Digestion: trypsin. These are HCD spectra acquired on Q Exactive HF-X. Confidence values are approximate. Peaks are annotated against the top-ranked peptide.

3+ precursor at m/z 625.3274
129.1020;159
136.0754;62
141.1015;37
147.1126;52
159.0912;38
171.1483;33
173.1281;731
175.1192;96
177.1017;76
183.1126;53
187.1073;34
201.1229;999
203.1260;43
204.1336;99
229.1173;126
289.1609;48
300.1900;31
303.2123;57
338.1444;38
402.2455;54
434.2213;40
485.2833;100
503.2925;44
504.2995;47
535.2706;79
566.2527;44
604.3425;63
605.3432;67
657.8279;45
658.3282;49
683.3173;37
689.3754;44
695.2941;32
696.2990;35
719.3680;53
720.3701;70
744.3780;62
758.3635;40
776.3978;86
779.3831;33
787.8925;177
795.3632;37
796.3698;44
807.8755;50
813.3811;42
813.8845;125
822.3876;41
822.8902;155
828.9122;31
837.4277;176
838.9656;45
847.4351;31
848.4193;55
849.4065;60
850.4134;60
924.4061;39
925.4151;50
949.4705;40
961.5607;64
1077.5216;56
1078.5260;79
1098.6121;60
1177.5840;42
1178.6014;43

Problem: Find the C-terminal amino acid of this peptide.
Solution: Lysine (K)

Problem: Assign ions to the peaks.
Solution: 147.1126: y1 +K; 204.1336: y2 +G; 434.2213: y4 +TE; 535.2706: y5 +T; 961.5607: y9; 1098.6121: y10 +H; 744.3780: y15++; 787.8925: y16++ +S; 837.4277: y17++ +V; 201.1229: b2 +TV; 300.1900: b3 +V; 129.1020: y1-H2O; 187.1073: y2-NH3; 779.3831: y16-NH3++; 828.9122: y17-NH3++; 183.1126: b2-H2O; 173.1281: a2

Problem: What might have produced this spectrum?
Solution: {"TVVSGSCAAHSLLITTEGK": "firm"}

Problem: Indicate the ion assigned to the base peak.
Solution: You are looking at b2 at m/z 201.1229, which corresponds to the first 2 residues (TV), charge 1+.

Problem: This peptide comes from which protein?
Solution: Protein RCC2 (RCC2, Q9P258), residues 152 to 170.

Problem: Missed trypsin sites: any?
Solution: None were missed.

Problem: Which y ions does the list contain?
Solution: y1, y2, y4, y5, y9, y10, y15, y16 and y17.